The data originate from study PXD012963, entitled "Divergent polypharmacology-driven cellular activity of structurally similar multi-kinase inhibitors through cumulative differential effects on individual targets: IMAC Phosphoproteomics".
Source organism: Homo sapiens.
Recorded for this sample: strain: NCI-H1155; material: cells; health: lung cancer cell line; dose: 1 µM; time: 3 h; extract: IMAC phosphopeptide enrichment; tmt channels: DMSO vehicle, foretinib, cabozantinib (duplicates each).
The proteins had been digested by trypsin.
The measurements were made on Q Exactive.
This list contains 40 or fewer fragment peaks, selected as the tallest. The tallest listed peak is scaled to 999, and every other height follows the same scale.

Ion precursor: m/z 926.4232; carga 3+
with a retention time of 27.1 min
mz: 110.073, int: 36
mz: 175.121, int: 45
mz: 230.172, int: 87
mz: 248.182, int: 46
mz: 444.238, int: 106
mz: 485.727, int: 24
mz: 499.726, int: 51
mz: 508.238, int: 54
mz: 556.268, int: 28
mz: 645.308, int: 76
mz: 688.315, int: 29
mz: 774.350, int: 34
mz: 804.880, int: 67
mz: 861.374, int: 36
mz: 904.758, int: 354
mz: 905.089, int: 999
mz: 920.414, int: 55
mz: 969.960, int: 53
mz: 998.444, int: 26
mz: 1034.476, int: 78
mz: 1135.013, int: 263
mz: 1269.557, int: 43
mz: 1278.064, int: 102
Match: (+229.16)-ENGDESHLPERDSLSEEDWM(+15.99)R picked at isotope +1 (confidence 90%)
Theoretical neutral mass: 2775.2245 Da
Backbone bonds with an ion: 7 of 20
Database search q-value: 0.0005
Source protein: Secretogranin-2 (SCG2, P13521)
Protein positions: 92-112
Stretches of unproven order: E1-D4, S6-H7, P9-D12, S13-D18, W19-M20
Fragment ions:
mz: 110.073, int: 36 = imm. H
mz: 175.121, int: 45 = y1
mz: 230.172, int: 87 = tag ion
mz: 248.182, int: 46 = unknown
mz: 444.238, int: 106 = y3-64
mz: 485.727, int: 24 = unknown
mz: 499.726, int: 51 = b7^2
mz: 508.238, int: 54 = y3
mz: 556.268, int: 28 = b8^2
mz: 645.308, int: 76 = b4
mz: 688.315, int: 29 = unknown
mz: 774.350, int: 34 = b5
mz: 804.880, int: 67 = b12^2
mz: 861.374, int: 36 = unknown
mz: 904.758, int: 354 = prec-64^3
mz: 905.089, int: 999 = prec-64^3 isotope
mz: 920.414, int: 55 = prec-17^3
mz: 969.960, int: 53 = unknown
mz: 998.444, int: 26 = b7
mz: 1034.476, int: 78 = unknown
mz: 1135.013, int: 263 = b18^2
mz: 1269.557, int: 43 = unknown
mz: 1278.064, int: 102 = unknown